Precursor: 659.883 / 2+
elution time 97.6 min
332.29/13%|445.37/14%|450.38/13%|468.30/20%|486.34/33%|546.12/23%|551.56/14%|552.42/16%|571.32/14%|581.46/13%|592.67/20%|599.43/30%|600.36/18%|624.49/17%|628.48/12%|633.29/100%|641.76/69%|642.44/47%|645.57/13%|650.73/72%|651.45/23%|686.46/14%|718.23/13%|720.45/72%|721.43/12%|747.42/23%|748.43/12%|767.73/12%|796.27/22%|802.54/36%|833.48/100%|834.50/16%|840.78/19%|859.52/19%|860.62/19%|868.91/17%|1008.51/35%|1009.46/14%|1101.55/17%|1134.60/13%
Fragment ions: 633.29: y5; 833.48: y7 +SL; 686.46: b6; 468.30: b4-H2O or y4-H2O; 486.34: y4 or b4; 650.73: prec-H2O 2+; 834.50: y7 isotope
Candidate: LVC(cam)ISLM(ox)IVVR
ID confidence: leaning
Lower-ranked matches: LVC(cam)ILSM(ox)IVVR - doubtful
Precursor neutral mass: 1317.751 Da

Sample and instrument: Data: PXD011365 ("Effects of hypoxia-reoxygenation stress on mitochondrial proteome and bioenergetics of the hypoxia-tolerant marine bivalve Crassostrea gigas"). The sample material stems from Magallana gigas. Experimental condition: material: gill mitochondria; extract: phosphoprotein-enriched mitochondrial proteins. The protease here was trypsin. Which fragmentation method? CID. Fragment tolerance: 0.5 m/z.